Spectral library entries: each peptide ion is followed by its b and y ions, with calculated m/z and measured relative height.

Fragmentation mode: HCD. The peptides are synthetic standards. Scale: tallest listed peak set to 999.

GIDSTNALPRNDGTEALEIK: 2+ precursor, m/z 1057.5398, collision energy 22
147.113: 63 = y1
260.197: 244 = y2
389.239: 74 = y3
502.324: 67 = y4
573.361: 217 = y5
659.299: 86 = b7
772.384: 178 = b8
860.472: 436 = y8
914.974: 999 = y17++
927.945: 639 = b18++
972.487: 84 = y18++
975.499: 77 = y9
984.487: 503 = b19++
1254.607: 434 = b12
1342.696: 221 = y12
1455.780: 66 = y13
1541.719: 89 = b15
1725.840: 66 = b17
1854.883: 225 = b18

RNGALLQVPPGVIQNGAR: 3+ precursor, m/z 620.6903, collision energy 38
175.119: 694 = y1
399.210: 54 = b4
417.220: 67 = y4
456.257: 495 = y9++
504.783: 870 = y10++
512.294: 555 = b5
545.279: 164 = y5
625.378: 416 = b6
658.363: 271 = y6
753.437: 999 = b7
757.432: 148 = y7
814.453: 375 = y8
852.505: 365 = b8
911.506: 899 = y9
1008.559: 757 = y10

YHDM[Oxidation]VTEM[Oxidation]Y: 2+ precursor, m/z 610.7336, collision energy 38
182.081: 490 = y1
282.100: 48 = b4++
301.130: 999 = b2
329.117: 319 = y2
382.158: 90 = b6++
416.156: 555 = b3
563.192: 540 = b4
662.260: 340 = b5
763.308: 119 = b6
892.351: 246 = b7